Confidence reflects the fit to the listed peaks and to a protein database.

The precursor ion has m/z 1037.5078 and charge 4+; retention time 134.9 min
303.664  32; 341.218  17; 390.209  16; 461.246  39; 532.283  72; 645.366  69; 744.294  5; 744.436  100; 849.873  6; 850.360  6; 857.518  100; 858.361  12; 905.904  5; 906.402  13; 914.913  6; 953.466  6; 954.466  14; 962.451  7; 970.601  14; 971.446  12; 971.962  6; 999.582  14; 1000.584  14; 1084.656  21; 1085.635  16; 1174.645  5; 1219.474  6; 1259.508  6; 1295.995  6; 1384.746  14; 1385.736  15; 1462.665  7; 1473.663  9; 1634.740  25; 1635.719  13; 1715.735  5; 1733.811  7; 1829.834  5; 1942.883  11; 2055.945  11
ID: GAGMGGGNDEREQTLNQLLIEMDGFEGNENIIVIAATNR
How sure: 0.90
Modifications: none
Formula: C172H280N52O63S2
Precursor error: +6.6 ppm
Matched intensity: 69%
Bonds covered: 13 of 38
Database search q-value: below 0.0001
Measured neutral mass: 4146.002 Da
Fragment annotation: 390.209 (y3), 461.246 (y4), 532.283 (y5), 645.366 (y6), 744.436 (y7), 857.518 (y8), 970.601 (y9), 1084.656 (y10), 1384.746 (y13), 1259.508 (b13), 1715.735 (b17), 858.361 (b17++), 914.913 (b18++), 971.446 (b19++), 905.904 (b18-H2O++), 906.402 (b18-NH3++), 962.451 (b19-H2O++), 341.218 (int NII)

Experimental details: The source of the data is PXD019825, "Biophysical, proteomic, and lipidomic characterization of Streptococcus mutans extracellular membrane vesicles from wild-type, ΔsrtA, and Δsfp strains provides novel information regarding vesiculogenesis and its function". Organism: Streptococcus mutans serotype C. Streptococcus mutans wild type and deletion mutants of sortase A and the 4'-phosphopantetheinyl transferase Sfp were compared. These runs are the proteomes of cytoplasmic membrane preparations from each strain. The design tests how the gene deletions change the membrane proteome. Experimental condition: material: cytoplasmic membrane; medium: Terleckyj defined medium; genotype: wild type. The sample was digested using trypsin. Source instrument: Q Exactive HF.